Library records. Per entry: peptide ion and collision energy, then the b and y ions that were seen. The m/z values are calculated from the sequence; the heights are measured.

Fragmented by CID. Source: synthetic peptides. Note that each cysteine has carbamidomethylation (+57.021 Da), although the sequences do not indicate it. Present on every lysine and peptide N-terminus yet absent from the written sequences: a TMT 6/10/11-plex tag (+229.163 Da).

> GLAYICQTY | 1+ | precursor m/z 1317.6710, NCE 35
400.276 140 b2
471.313 430 b3
571.218 10 y4
634.376 999 b4
747.460 959 b5
847.365 10 y6
907.491 509 b6
1035.549 939 b7
1136.597 949 b8

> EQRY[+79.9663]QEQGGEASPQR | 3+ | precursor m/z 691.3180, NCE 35
322.190 20 b3++
359.213 50 b1
400.230 60 y3
401.196 10 y8++
443.705 10 b4++
487.271 60 b2
507.734 20 b5++
558.299 140 y5
572.255 130 b6++
593.776 10 y11++
636.285 130 b7++
643.372 60 b3
664.795 999 b8++
744.363 80 y7
757.827 100 b10++
793.341 100 y13++
801.385 110 y8
836.862 70 b12++
929.444 50 y9
949.418 90 b14++

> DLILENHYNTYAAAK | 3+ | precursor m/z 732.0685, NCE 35
345.197 67 b1
376.276 324 y1
447.313 486 y2
458.281 54 b2
484.274 27 y7++
518.350 932 y3
532.801 648 b7++
565.806 27 y8++
571.365 149 b3
589.387 985 y4
614.332 702 b8++
634.335 108 y9++
671.354 959 b9++
684.449 149 b4
691.357 675 y10++
721.878 243 b10++
752.450 554 y5
755.878 27 y11++
803.409 419 b11++
812.420 67 y12++
813.492 351 b5
838.928 999 b12++
853.498 364 y6
868.962 27 y13++
874.446 567 b13++
909.965 243 b14++
925.504 67 y14++
927.535 486 b6
967.541 716 y7
1064.594 149 b7
1130.604 189 y8
1227.657 27 b8

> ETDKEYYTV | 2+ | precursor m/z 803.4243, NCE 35
359.213 70 b1
460.260 40 b2
466.776 50 b4++
516.284 50 y6++
531.298 320 b5++
545.261 10 y4
573.798 70 y7++
575.287 559 b3
612.829 639 b6++
674.303 20 y5
694.361 999 b7++
744.885 559 b8++
932.545 20 b4
1031.561 460 y6
1061.588 30 b5
1146.588 30 y7
1224.651 30 b6
1247.636 70 y8

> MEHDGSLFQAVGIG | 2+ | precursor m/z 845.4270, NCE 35
500.242 10 b7++
544.309 10 y6
573.776 30 b8++
627.312 10 b3
637.805 260 b9++
665.325 40 y13++
673.324 689 b10++
691.377 10 y7
722.858 559 b11++
742.339 50 b4
751.369 999 b12++
799.361 40 b5
804.461 10 y8
807.911 440 b13++
886.393 10 b6
999.477 40 b7
1146.545 50 b8
1274.604 30 b9
1345.641 20 b10